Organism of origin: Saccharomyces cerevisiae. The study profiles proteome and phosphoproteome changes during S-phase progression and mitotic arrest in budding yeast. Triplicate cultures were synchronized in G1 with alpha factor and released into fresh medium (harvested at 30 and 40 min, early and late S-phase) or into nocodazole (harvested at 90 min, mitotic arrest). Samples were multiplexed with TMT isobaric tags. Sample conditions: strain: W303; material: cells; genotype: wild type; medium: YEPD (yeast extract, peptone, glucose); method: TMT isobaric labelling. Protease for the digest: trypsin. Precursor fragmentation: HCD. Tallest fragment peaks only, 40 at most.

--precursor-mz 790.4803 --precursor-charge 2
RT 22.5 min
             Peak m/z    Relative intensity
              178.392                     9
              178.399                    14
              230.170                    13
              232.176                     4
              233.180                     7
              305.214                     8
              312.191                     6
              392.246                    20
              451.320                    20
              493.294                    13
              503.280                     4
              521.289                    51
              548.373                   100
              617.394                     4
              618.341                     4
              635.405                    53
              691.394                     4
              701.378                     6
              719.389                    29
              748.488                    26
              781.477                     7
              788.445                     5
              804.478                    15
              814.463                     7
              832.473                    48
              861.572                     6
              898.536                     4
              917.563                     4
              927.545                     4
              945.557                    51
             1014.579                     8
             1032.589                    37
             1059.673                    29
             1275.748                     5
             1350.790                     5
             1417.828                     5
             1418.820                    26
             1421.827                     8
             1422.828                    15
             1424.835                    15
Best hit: [TMTpro]-SEPTIISPK[TMTpro] [99%]
Mods: a TMTpro tag on the N-terminus and a TMTpro tag on K9
Elemental formula: C59[13C]14H124N12[15N]4O21
Calculated mass: 1578.9478 Da
Error: -1.1 ppm
Matched intensity: 81%
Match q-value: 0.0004
Order not fixed by the main ion series: none
Fragment matches: cleaved tag = 305.214, int PTI = 312.191, b1 = 392.246, y1 = 451.320, a2 = 493.294, b2-18 = 503.280, b2 = 521.289, y2 = 548.373, y3-18 = 617.394, b3 = 618.341, y3 = 635.405, a4 = 691.394, b4-18 = 701.378, b4 = 719.389, y4 = 748.488, parent-18(2+) = 781.477, a5 = 804.478, b5-18 = 814.463, b5 = 832.473, y5 = 861.572, a6 = 917.563, b6-18 = 927.545, b6 = 945.557, b7-18 = 1014.579, b7 = 1032.589, y7 = 1059.673